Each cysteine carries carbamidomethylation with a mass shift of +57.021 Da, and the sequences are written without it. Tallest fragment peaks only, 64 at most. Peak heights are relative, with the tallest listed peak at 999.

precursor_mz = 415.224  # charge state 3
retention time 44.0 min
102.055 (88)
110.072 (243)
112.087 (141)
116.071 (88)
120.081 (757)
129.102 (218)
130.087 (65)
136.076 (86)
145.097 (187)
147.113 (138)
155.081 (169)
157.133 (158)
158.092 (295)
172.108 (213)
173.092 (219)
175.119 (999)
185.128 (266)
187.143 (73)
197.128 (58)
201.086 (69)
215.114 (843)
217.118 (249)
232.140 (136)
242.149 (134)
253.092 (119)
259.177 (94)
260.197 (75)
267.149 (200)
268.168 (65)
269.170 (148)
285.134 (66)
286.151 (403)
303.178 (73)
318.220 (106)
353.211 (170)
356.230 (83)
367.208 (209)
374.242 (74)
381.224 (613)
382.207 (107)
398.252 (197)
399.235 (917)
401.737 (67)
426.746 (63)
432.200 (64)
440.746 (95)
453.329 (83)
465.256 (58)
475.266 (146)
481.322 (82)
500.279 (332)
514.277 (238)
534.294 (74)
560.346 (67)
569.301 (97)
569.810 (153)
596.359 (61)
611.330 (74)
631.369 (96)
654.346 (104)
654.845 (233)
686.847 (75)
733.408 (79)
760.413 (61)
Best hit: FFHDKRPVPT
Estimated confidence: 0.90
Next best: nothing close
Calculated mass: 1242.6509 Da
Matched intensity: 18%
Protein match: Transmembrane emp24 domain-containing protein 1 (Tmed1, Q3V009)
Protein positions: 218-227
Order not shown by the fragments: D4-V8, P9-T10
Peak assignments:
102.055,y1-H2O
110.072,immonium H
112.087,immonium R-NH3
120.081,immonium F
217.118,y2
267.149,a2
432.200,b3
475.266,y8++
514.277,b8++

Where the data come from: Material from Mus musculus was analysed. The sample: genotype: wild type; material: skeletal muscle; extract: integral membrane fraction (carbonate-extracted); time: adult. The digesting enzyme was trypsin.